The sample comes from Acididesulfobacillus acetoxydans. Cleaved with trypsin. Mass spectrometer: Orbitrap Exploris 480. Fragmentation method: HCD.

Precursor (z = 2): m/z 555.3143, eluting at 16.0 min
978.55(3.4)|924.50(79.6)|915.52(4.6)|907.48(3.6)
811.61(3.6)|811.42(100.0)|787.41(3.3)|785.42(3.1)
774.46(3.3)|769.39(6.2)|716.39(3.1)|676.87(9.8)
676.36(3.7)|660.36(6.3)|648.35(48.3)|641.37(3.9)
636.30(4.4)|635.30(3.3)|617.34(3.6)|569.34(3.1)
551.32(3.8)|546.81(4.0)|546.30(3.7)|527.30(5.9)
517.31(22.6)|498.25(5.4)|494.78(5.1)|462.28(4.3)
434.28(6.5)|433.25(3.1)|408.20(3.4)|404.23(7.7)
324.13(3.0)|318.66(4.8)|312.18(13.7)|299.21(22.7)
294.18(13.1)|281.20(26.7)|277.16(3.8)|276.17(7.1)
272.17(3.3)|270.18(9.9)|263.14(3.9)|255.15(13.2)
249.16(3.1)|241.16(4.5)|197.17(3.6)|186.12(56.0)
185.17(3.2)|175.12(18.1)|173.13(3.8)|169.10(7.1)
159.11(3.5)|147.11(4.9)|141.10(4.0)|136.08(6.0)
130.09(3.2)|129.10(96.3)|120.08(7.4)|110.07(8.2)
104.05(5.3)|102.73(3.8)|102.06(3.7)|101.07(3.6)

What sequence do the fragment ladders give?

The precursor appears at m/z 555.3143 with charge 2+; its neutral mass is 1108.614 Da.

The y ions, taken from the C-terminus, build up from water plus a proton (19.018):
y1 175.12: +156.10 = R
y2 276.17: +101.05 = T
y3 404.23: +128.06 = Q
y4 517.31: +113.08 = L/I
y5 648.35: +131.04 = M
y6 811.42: +163.07 = Y
y7 924.50: +113.08 = L/I
Beyond the last y ion, up to the whole peptide (MH+): 185.12 = a mass that would fit G + K

b ions read from the N-terminal end; the starting point is a proton (1.007):
b2 186.12: +185.11 = a mass that would fit G + K
b3 299.21: +113.09 = L/I
b4 462.28: +163.07 = Y

Reading, N- to C-terminus: (185.11 Da)LYMLQTR (unresolved stretches are given as masses). L is written for L/I.

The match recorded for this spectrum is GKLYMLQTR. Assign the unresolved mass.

Gap 185.11 -> GK (185.116)
Peptide mass: 1108.606 Da (calculated).

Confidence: 0.99
What each peak is:
immonium Q: 101.07
immonium M: 104.05
immonium Y: 136.08
b2-NH3: 169.10
y1: 175.12
b2: 186.12
int(LY-CO): 249.16
y2: 276.17
int(LY): 277.16
b3-H2O: 281.20
b3: 299.21
y3: 404.23
int(LYM): 408.20
a4: 434.28
b4: 462.28
y4: 517.31
prec-NH3 2+: 546.81
y5: 648.35
y6: 811.42
y7-NH3: 907.48
y7: 924.50